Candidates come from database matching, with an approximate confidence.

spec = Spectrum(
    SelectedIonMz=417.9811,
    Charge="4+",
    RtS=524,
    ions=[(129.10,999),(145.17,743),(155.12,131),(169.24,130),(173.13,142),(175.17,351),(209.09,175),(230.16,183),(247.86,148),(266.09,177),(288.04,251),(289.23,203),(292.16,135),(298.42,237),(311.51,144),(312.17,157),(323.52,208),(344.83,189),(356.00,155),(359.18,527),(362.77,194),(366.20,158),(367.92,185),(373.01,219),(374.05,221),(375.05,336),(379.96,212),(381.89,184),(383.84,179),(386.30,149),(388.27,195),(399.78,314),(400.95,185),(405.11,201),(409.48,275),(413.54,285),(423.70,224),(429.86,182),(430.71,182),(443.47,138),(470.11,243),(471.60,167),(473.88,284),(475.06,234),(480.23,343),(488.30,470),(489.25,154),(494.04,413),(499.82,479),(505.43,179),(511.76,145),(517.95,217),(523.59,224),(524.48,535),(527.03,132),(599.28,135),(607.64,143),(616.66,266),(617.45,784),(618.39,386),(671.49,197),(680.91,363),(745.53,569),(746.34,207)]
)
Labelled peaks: y(1) = 175.17, y(2) = 288.04, y(3) = 359.18, y(4) = 488.30, y(5) = 617.45, y(6) = 745.53, y(7) 2+ = 429.86, y(8) 2+ = 480.23, y(11) 2+ = 616.66, y(13) 3+ = 499.82, b(2) = 173.13, b(7) 2+ = 356.00, b(10) 2+ = 527.03, b(2)-H2O = 155.12, b(3)-H2O = 292.16, a(2) = 145.17, y(4) 13C = 489.25, y(5) 13C = 618.39, y(6) 13C = 746.34
Proposed sequence: TAHKNGTTLKEEALR (confidence 0.99)
PTMs: none
Molecular formula: C70H121N23O24
Error: -0.1 ppm
Observed mass: 1667.895 Da

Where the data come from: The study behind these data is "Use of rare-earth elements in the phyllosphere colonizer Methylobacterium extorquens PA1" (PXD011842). Organism(s): Methylorubrum extorquens PA1. Sample conditions: strain: PA1; material: bacterial cells. The digestion used trypsin. Instrument and fragmentation method: Orbitrap Fusion, HCD. Fragment masses are of low resolution, good to about 0.5 m/z.